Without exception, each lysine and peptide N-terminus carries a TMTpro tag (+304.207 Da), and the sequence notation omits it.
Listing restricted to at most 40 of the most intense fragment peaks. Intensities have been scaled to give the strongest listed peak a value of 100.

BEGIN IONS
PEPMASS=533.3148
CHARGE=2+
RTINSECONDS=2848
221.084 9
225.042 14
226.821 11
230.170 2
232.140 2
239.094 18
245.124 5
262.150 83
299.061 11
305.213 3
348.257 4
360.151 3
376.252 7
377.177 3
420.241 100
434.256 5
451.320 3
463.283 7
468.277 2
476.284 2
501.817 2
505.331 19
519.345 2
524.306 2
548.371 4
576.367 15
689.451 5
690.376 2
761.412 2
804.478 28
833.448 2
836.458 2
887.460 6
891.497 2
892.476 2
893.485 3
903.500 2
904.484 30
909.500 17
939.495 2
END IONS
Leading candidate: ASLIDSR
Probability correct: 99%
PTMs: only the fixed ones
Precursor mass error: -0.0 ppm
Intensity explained: 39%
Backbone bonds with an ion: 5 of 6
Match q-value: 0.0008
Neutral mass: 1064.615 Da
Stretches of unproven order: S6-R7
Fragment annotation:
  245.124 y2-NH3
  262.150 y2
  305.213 whole tag
  348.257 a1
  360.151 y3-NH3
  376.252 b1
  377.177 y3
  463.283 b2
  524.306 parent-H2O++
  548.371 a3
  576.367 b3
  689.451 b4
  690.376 y6
  804.478 b5

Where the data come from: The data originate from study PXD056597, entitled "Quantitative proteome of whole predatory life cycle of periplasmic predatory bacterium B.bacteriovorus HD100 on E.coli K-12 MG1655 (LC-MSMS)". Sampled organism(s): Bdellovibrio bacteriovorus HD100. Recorded for this sample: strain: HD100 and K-12 MG1655; material: cell pellet; genotype: wild type; medium: Ca/HEPES buffer. Peptides were generated by digestion with trypsin. Tandem mass spectra were obtained on Orbitrap Fusion Lumos.